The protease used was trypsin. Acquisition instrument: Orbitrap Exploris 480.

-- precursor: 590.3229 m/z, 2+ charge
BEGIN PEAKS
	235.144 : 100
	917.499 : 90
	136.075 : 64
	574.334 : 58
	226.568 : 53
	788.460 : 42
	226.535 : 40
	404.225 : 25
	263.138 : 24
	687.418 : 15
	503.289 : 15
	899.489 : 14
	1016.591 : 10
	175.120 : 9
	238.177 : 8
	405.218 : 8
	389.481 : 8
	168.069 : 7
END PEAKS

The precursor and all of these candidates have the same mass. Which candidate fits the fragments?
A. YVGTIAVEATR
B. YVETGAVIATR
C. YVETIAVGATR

Best fit: C

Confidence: confident, 99%
Interpreted peaks:
immonium Y 136.08
y1 175.12
a2 235.14
b2 263.14
y4 404.23
y5 503.29
y6 574.33
y7 687.42
y8 788.46
y9-H2O 899.49
y9 917.50
y10 1016.59